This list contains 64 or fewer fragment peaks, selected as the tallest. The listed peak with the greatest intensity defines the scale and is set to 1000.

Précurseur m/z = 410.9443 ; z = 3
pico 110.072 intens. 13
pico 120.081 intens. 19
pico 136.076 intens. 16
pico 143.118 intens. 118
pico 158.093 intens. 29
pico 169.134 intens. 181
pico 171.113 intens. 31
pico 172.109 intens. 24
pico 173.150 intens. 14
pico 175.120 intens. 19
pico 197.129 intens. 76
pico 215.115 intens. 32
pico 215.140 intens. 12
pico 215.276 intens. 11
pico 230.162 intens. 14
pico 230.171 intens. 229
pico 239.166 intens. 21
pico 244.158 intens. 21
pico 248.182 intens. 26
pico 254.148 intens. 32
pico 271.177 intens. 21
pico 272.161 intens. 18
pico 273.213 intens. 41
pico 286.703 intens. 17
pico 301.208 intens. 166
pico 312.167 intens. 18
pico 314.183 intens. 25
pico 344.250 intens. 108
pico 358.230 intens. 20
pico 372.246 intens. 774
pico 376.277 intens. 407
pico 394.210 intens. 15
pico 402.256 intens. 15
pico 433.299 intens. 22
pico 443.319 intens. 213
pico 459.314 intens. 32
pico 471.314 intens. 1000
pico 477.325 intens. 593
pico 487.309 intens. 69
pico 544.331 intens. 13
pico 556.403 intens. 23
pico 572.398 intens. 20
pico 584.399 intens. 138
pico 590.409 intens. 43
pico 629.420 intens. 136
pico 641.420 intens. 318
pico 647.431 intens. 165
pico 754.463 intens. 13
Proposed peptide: (tmt)-AAVIGLTK(tmt)
Match confidence: confident
Other candidates: -
Modified residues: a TMT 6/10/11-plex tag on the N-terminus and a TMT 6/10/11-plex tag on K8
Calculated monoisotopic mass: 1229.8113 Da
Mass error: -0.2 ppm
Share of listed intensity explained: 88%
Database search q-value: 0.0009
From protein: Dehydrogenase/reductase SDR family member 6 (BDH2, Q9BUT1)
Organism: Homo sapiens
Precursor neutral mass: 1229.811 Da
Order not fixed by the main ion series: none
Explained peaks: AV-CO internal = 143.12; AV internal = 171.11; LT-H2O internal = 197.13; LT internal = 215.14; y2-H2O++ = 230.16; whole tag = 230.17; y2++ = 239.17; GLT internal = 272.16; a1 = 273.21; y3-H2O++ = 286.70; b1 = 301.21; a2 = 344.25; b2 = 372.25; y1 = 376.28; a3 = 443.32; y2-H2O = 459.31; b3 = 471.31; y2 = 477.33; a4 = 556.40; y3-H2O = 572.40; b4 = 584.40; y3 = 590.41; y4-H2O = 629.42; b5 = 641.42; y4 = 647.43

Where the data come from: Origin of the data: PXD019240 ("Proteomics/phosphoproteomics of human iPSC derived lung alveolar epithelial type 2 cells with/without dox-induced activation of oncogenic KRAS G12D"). The sample was obtained from Homo sapiens. The sample: strain: iPSC line with NKX2-1 GFP and SFTPC tdTomato reporters; material: iPSC-derived alveolar epithelial type 2 cells; genotype: doxycycline-inducible KRAS G12D in AAVS1; extract: whole proteome; tmt mix: doxycycline vs vehicle. Protein cleavage by trypsin. The data come from Q Exactive HF-X. The software merged each recognised isotope cluster into one peak at charge 1.